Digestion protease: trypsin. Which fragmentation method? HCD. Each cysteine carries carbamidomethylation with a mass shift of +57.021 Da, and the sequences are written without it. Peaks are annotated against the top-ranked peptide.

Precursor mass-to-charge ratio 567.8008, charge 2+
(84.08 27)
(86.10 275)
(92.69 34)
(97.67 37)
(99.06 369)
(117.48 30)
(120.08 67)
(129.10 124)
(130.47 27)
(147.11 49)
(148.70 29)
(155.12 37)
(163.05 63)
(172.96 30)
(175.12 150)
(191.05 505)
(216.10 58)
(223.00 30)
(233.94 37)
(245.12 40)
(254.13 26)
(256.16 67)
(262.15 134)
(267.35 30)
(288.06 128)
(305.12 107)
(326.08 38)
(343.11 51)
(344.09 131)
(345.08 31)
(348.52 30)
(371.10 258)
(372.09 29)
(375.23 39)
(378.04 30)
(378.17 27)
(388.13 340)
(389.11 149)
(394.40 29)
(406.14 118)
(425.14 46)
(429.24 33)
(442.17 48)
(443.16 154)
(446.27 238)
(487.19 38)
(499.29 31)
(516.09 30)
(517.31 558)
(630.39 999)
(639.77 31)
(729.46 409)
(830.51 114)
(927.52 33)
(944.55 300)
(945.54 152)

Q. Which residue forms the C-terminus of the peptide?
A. R, that is, arginine.

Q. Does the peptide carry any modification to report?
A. Yes, it is modified: carbamylation on the N-terminus and oxidation on M1.

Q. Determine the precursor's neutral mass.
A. (m/z − 1.00728) × 2 = 1133.587 Da.

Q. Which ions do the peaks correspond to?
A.
- imm. L/I, 86.10
- a1, 163.05
- y1, 175.12
- b1, 191.05
- int. NT, 216.10
- y2-NH3, 245.12
- int. IAA, 256.16
- y2, 262.15
- b2-NH3, 288.06
- y3, 375.23
- b3-H2O, 388.13
- b3-NH3, 389.11
- b3, 406.14
- y4-NH3, 429.24
- y4, 446.27
- b4-H2O, 487.19
- y5, 517.31
- y6, 630.39
- y7, 729.46
- y8, 830.51
- y9-NH3, 927.52
- y9, 944.55

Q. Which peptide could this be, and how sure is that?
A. (carb)-M(ox)NTVIAALSR 0.99